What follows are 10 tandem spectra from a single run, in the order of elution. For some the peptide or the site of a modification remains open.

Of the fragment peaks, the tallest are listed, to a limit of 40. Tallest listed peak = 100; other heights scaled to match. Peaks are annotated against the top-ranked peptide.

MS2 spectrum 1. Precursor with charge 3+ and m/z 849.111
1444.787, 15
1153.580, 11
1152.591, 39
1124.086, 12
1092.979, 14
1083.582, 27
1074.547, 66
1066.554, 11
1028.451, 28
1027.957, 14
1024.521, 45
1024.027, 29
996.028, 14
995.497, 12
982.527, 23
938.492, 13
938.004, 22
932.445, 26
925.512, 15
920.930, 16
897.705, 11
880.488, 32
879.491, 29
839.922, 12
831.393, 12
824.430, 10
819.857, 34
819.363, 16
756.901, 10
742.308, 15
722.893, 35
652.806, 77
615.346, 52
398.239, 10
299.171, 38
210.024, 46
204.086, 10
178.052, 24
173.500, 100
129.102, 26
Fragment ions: 879.491 y8, 1444.787 y13, 722.893 y13^2+, 880.488 y16^2+ +ITT, 938.004 y17^2+ +D, 995.497 y18^2+ +N(+0.98), 1024.027 y19^2+ +G, 1074.547 y20^2+ +T, 1124.086 y21^2+ +V, 1152.591 y22^2+ +G, 299.171 b4, 398.239 b5 +V, 129.102 y1-H2O, 1024.521 y19^2+ isotope
Best match: AAVGVTGN(+0.98)DITTPPNKEPPPSPEKK [good]

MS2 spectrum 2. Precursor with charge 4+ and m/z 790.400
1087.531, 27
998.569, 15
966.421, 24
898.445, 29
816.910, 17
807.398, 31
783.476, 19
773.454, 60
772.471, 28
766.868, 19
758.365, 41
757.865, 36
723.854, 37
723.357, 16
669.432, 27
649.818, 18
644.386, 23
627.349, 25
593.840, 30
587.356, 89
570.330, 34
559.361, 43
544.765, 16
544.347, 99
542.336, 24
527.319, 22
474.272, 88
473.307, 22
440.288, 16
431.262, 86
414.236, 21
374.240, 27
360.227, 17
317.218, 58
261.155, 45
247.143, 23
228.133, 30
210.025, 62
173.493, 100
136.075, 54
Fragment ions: 261.155 y2 +NK, 374.240 y3 +I, 473.307 y4 +V, 669.432 y6 +PV, 783.476 y7 +N, 998.569 y9 +SQ, 1087.531 b10, 649.818 b12^2+ +PN, 723.357 b13^2+ +F, 766.868 b14^2+ +S, 757.865 b14-H2O^2+, 758.365 b14-NH3^2+, 807.398 b15-H2O^2+, 136.075 imm. Y, 723.854 b13^2+ isotope
Best match: VEGTHHVNVNPNFSVYYTTSQNPVVINK picked at isotope +1 [good]

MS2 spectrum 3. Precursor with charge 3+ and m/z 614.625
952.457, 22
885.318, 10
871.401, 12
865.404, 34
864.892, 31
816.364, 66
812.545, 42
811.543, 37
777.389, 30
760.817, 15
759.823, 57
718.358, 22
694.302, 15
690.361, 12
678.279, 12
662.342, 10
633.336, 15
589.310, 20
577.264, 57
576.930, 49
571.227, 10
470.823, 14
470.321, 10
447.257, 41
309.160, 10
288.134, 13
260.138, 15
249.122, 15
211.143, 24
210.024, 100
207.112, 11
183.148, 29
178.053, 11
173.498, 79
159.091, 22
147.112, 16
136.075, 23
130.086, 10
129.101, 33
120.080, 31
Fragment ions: 147.112 y1 +K, 871.401 y7, 694.302 y11^2+, 759.823 y12^2+ +M, 816.364 y13^2+ +L, 864.892 y14^2+ +P, 576.930 y14^3+, 211.143 b2 +LP, 129.101 y1-H2O, 130.086 y1-NH3, 183.148 a2, 577.264 y14^3+ isotope
Best match: LPLMEC(+57.02)VQMTQDVQK and a sodium ion in place of a proton (+21.982 Da), position not fixed by the fragments [tentative]

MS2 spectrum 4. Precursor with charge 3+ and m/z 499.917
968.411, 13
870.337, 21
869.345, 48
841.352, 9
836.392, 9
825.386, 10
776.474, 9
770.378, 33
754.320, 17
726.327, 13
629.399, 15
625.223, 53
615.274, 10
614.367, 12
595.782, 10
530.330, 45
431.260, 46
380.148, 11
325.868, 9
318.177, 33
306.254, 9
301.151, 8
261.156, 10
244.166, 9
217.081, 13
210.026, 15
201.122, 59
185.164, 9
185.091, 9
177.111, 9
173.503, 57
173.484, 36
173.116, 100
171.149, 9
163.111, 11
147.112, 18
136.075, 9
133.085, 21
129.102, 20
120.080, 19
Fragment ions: 147.112 y1 +K, 261.156 y2 +N, 318.177 y3 +G, 431.260 y4 +L, 530.330 y5 +V, 629.399 y6 +V, 776.474 y7 +F, 625.223 b5, 869.345 b7 +PF, 968.411 b8 +V, 129.102 y1-H2O, 301.151 y3-NH3, 841.352 a7, 120.080 imm. F
Best match: DPENFPFVVLGNK + a sodium ion in place of a proton (+21.982 Da) (site open) [good]

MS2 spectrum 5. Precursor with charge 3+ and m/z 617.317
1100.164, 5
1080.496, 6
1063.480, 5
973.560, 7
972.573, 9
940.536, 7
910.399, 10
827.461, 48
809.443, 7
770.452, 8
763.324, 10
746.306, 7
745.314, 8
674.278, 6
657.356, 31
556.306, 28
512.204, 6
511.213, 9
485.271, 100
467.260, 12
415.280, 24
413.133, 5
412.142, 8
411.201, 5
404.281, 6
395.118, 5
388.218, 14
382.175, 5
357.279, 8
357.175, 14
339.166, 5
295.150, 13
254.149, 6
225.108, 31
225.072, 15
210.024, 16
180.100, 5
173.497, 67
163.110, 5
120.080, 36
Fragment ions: 388.218 y4, 485.271 y5 +P, 556.306 y6 +A, 657.356 y7 +T, 827.461 y9 +GL, 940.536 y10 +L, 763.324 b7, 910.399 b8 +F, 1080.496 b10 +LG, 467.260 y5-H2O, 809.443 y9-H2O, 412.142 b4-H2O, 413.133 b4-NH3, 511.213 b5-H2O, 674.278 b6-H2O, 745.314 b7-H2O, 1063.480 b10-NH3, 339.166 int(PPGS), 382.175 int(YAF), 120.080 imm. F
Best match: EN(+0.98)NAVYAFLGLTAPPGSK [tentative] / ENN(+0.98)AVYAFLGLTAPPGSK [speculative]
The doubt is over which residue is modified.

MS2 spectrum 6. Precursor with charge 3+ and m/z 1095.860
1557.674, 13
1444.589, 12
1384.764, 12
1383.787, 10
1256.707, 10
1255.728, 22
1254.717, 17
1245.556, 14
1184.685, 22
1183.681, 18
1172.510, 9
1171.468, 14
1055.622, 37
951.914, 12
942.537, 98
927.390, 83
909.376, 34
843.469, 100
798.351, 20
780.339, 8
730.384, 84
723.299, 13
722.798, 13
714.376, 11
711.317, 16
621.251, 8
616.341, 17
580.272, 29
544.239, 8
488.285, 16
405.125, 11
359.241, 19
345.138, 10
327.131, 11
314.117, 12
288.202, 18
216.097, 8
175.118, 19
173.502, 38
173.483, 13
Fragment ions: no ion series assigned
Best match: unassigned

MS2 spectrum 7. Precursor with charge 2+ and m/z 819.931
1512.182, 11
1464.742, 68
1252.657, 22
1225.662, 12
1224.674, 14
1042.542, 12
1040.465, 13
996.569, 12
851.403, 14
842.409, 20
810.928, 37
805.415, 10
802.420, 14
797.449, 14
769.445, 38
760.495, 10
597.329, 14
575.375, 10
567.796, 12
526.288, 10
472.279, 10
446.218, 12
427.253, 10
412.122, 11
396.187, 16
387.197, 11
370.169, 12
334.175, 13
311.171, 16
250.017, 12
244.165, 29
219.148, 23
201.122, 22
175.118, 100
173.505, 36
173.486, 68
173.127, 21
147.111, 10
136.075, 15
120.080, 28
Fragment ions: no ion series assigned
Best match: no peptide assigned

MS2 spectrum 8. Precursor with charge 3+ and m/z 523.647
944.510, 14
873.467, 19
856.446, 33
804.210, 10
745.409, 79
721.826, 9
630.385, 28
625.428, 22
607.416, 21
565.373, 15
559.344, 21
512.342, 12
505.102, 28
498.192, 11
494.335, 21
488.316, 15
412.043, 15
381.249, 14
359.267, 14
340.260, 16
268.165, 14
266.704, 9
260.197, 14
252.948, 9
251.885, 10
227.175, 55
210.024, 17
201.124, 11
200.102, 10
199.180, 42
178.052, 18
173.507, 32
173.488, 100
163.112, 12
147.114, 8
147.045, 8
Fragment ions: 147.114 y1 +K, 260.197 y2 +L, 359.267 y3 +V, 488.316 y4 +E, 559.344 y5 +A, 630.385 y6 +A, 745.409 y7 +D, 873.467 y8 +Q, 944.510 y9 +A, 227.175 b2 +IL, 340.260 b3 +L, 625.428 b6 +LTA, 856.446 y8-NH3, 607.416 b6-H2O, 199.180 a2, 200.102 int(AQ)
Best match: ILLLTAAQDAAEVLK [firm]

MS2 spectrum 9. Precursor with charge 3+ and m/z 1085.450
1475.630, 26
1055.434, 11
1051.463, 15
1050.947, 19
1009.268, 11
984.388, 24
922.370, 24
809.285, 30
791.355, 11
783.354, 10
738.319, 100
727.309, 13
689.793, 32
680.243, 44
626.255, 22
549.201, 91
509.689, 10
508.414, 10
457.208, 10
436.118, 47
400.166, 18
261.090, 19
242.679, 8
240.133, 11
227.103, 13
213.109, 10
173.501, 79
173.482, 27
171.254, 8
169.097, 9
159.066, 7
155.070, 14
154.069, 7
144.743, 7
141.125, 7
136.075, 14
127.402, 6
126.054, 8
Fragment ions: 984.388 y9, 1055.434 y10 +A, 689.793 y13^2+ +PPE, 1475.630 y14 +P, 738.319 y14^2+, 1050.947 y20^2+, 436.118 b3 +C(+39.99)EY, 549.201 b4 +L, 680.243 b5 +M, 809.285 b6 +E, 922.370 b7 +L, 169.097 int(PA), 227.103 int(PE), 240.133 int(PAA), 261.090 int(ME), 400.166 int(PAAC(+57.02)), 136.075 imm. Y
Best match: C(+39.99)EYLMELMTPAAC(+57.02)PEPPPEAPSDGDHDEL [tentative]

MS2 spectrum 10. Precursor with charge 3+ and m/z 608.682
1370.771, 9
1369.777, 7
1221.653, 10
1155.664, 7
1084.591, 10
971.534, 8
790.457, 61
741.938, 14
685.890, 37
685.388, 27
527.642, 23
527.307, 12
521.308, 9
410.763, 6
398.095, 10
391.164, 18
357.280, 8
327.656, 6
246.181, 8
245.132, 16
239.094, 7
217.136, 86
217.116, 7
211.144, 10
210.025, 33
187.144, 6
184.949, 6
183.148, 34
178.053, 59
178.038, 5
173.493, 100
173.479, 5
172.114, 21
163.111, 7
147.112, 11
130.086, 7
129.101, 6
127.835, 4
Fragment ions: 147.112 y1 +K, 246.181 y2 +V, 1084.591 y9, 1369.777 y12 +TLA, 685.388 y12^2+, 741.938 y13^2+ +I, 790.457 y14^2+ +P, 527.307 y14^3+, 245.132 b2 +MI, 129.101 y1-H2O, 130.086 y1-NH3, 217.136 a2, 685.890 y12^2+ isotope, 1370.771 y12 isotope
Best match: MIPITLALDNTLFLVK + a sodium ion in place of a proton (+21.982 Da) (site open) [tentative]

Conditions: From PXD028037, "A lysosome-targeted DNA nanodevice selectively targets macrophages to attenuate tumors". The biological source of the sample is Mus musculus. The sample was digested using trypsin. Instrument used: Orbitrap Fusion Lumos. Fragmentation used: HCD.